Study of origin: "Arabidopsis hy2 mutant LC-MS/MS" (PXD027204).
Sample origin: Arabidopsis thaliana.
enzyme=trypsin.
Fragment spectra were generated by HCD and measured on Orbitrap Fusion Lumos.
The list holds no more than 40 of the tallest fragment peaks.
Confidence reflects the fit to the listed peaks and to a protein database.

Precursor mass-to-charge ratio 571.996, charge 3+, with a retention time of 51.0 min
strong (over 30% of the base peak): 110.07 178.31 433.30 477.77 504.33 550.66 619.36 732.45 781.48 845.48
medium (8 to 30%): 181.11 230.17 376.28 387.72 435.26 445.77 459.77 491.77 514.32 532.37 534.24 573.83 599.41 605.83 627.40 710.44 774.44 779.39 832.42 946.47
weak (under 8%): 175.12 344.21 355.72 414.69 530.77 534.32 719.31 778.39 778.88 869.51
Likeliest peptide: [TMT6plex]-NIGIM[Oxidation]AHIDAGK[TMT6plex] (prob. 0.99)
Formula: C69[13C]8H130N18[15N]2O21S
Backbone bonds with an ion: 10 of 11
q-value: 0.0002
Observed mass: 1712.966 Da
Marked peaks:
376.28 → y1 +K[TMT6plex]
433.30 → y2 +G
504.33 → y3 +A
619.36 → y4 +D
732.45 → y5 +I
869.51 → y6 +H
435.26 → y6^2
344.21 → b1 +[TMT6plex]-N
514.32 → b3 +IG
627.40 → b4 +I
774.44 → b5 +M[Oxidation]
845.48 → b6 +A
491.77 → b7^2 +H
605.83 → b9^2 +ID
710.44 → b5-CH4SO
781.48 → b6-CH4SO
599.41 → a4
550.66 → parent-CH4SO^3
110.07 → immonium H
230.17 → whole tag